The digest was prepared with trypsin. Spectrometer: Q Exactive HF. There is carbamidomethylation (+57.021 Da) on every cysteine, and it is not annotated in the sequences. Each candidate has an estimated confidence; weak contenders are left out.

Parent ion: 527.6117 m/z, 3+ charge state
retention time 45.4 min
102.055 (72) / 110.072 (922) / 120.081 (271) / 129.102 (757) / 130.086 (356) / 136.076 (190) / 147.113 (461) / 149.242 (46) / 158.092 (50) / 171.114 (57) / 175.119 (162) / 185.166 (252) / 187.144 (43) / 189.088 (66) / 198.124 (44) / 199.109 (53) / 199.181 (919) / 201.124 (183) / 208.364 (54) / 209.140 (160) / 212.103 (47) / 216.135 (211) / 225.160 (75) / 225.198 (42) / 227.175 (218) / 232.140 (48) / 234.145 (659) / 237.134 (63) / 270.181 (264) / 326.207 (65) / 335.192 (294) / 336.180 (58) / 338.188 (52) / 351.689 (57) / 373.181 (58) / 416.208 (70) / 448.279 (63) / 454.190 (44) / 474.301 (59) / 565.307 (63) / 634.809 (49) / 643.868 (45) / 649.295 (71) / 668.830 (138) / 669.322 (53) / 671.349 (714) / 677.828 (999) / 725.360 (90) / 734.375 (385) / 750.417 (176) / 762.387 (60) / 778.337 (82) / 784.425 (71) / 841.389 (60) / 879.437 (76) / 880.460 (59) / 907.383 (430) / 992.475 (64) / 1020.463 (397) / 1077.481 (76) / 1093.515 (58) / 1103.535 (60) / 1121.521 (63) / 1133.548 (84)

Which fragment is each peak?
  147.113 y1 +K
  234.145 y2 +S
  335.192 y3 +T
  448.279 y4 +L
  677.828 y11++
  734.375 y12++ +L
  227.175 b2 +IL
  1133.548 b9
  129.102 y1-H2O
  130.086 y1-NH3
  216.135 y2-H2O
  668.830 y11-H2O++
  669.322 y11-NH3++
  725.360 y12-H2O++
  199.181 a2
  189.088 int(TS)
  201.124 int(LS)
  373.181 int(SER)
  102.055 immonium E
  120.081 immonium F

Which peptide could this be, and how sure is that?
ILSERFEEELTSK (confidence 99%)

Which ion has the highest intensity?
The ion y11++ gives the peak at m/z 677.828; it corresponds to the last 11 residues (SERFEEELTSK), charge 2+.

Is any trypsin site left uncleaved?
The chain stayed uncut after R5, which makes 1.